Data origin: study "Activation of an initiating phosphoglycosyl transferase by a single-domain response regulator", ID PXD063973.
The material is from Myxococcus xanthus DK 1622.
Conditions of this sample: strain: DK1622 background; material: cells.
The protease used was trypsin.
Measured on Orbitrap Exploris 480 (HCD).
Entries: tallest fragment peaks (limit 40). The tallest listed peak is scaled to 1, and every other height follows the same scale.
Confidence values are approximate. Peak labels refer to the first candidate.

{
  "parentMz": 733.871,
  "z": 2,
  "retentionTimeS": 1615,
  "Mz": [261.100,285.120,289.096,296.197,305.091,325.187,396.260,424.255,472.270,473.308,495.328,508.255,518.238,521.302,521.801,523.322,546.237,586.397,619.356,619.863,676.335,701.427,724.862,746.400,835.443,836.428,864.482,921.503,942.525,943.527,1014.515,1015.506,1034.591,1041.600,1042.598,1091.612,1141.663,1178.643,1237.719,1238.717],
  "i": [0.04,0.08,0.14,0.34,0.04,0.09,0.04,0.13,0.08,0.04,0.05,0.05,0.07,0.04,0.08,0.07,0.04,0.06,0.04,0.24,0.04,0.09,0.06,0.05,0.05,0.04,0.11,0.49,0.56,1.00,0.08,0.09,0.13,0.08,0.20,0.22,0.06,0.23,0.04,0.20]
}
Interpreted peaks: y4 = 473.308, y5 +L = 586.397, y6 +D = 701.427, y7 +Y = 864.482, y8 +G = 921.503, y9 +L = 1034.591, y10 +G = 1091.612, y11 +S = 1178.643, b3 +AGC(+57.02) = 289.096, b6 +SGL = 546.237, a3 = 261.100, a6 = 518.238, parent-18(2+) = 724.862, int GC(+57.02)S = 305.091
What it could be:
* AGC(+57.02)SGLGYDLNLVK: very strong
Modifications: carbamidomethylation on C3
Backbone bonds with an ion: 8 of 13
Protein: HesB/YadR/YfhF family protein (MXAN_2589, Q1D965)
Residues: 34-47
Measured neutral mass: 1465.727 Da
Cleavage: one end was not made by the enzyme
Residues the ladder does not order: A1-C3, N11-K14